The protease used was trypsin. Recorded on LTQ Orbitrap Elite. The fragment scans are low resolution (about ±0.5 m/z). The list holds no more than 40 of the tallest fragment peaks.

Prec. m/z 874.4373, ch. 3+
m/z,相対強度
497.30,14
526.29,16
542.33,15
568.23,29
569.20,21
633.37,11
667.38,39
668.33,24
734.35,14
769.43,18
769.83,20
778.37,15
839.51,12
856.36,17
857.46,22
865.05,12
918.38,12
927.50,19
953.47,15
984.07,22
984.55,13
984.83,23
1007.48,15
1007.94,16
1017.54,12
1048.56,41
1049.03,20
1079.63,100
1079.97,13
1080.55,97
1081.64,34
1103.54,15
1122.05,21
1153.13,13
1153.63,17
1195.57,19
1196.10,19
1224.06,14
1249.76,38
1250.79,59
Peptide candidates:
  HGEASAQPLYTTLDALNALEFFGR (90%)
Formula: C118H177N31O37
Order not shown by the fragments: H1-L16
Peak assignments:
| m/z | ion |
|---|---|
| 526.29 | y4+ |
| 839.51 | y7+ |
| 953.47 | y8+ |
| 927.50 | b18++ |
| 984.07 | b19++ |
| 1048.56 | b20++ |
| 1122.05 | b21++ |
| 1195.57 | b22++ |
| 1224.06 | b23++ |
| 769.43 | b15-H2O++ |
| 778.37 | b8+ or b15++ |